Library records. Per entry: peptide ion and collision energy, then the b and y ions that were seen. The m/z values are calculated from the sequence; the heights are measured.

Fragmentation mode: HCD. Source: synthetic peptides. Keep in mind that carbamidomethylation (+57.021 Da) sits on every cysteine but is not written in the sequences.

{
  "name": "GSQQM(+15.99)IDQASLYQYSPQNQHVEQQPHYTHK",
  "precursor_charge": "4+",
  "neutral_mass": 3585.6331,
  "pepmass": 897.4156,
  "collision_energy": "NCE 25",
  "mzs": [401.18,548.21,624.30,653.31,661.30,702.34,707.67,750.35,776.32,782.39,804.71,842.40,871.41,895.09,904.38,935.95,937.78,975.42,976.12,979.47,1013.82,1061.00,1062.45,1062.83,1105.51,1125.03,1147.52,1175.54,1206.56,1263.10,1306.62,1338.60],
  "intensities": [34,80,36,98,157,23,74,121,31,65,260,61,111,63,31,793,23,80,191,847,64,999,104,160,90,420,25,161,504,87,74,64],
  "ion": ["b4","b5","y15(3+)","y16(3+)","b6","y11(2+)","y17(3+)","y18(3+)","b7","y6","y19(3+)","y20(3+)","y21(3+)","y22(3+)","b8","y15(2+)","y23(3+)","b9","y24(3+)","y16(2+)","y25(3+)","y17(2+)","b10","y26(3+)","y27(3+)","y18(2+)","b29(3+)","b11","y19(2+)","y20(2+)","y21(2+)","b12"]
}

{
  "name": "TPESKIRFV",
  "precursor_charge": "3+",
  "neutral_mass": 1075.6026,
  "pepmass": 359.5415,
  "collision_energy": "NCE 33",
  "mzs": [118.09,199.11,265.15,328.15,331.72,375.24,406.73,415.18,421.26,439.76,480.27,488.28,534.34,662.43,749.47,878.51],
  "intensities": [41,702,72,12,54,99,12,6,441,80,11,171,621,217,999,607],
  "ion": ["y1","b2","y2","b3","y5(2+)","y6(2+)","b7(2+)","b4","y3","y7(2+)","b8(2+)","y8(2+)","y4","y5","y6","y7"]
}

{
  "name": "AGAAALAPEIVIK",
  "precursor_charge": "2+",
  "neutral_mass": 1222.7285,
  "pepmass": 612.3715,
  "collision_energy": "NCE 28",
  "mzs": [129.07,147.11,200.10,260.20,271.14,342.18,349.73,359.27,455.26,526.30,698.44,769.48,882.57,953.60,964.55,1024.64],
  "intensities": [77,217,353,60,406,546,46,71,334,198,867,999,769,493,78,96],
  "ion": ["b2","y1","b3","y2","b4","b5","y6(2+)","y3","b6","b7","y6","y7","y8","y9","b11","y10"]
}

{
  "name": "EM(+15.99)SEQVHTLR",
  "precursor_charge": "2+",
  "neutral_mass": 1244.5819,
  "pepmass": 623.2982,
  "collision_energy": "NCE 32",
  "mzs": [175.12,277.09,288.20,364.12,389.25,441.74,485.26,493.16,526.31,558.78,621.22,625.38,753.44,857.35,882.48,969.51],
  "intensities": [278,190,156,37,524,39,197,41,999,108,31,404,455,31,238,925],
  "ion": ["y1","b2","y2","b3","y3","y7(2+)","y8(2+)","b4","y4","y9(2+)","b5","y5","y6","b7","y7","y8"]
}

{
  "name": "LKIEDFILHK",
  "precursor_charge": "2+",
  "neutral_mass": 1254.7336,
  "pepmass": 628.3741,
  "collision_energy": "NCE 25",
  "mzs": [147.11,242.19,284.17,355.27,397.26,484.31,507.78,510.34,555.32,571.83,599.34,657.41,746.41,772.44,859.49,901.48,972.58,1014.56,1109.64,1142.66],
  "intensities": [108,677,198,204,123,68,73,48,131,451,175,195,35,150,77,377,108,999,88,12],
  "ion": ["y1","b2","y2","b3","y3","b4","y8(2+)","y4","b9(2+)","y9(2+)","b5","y5","b6","y6","b7","y7","b8","y8","b9","y9"]
}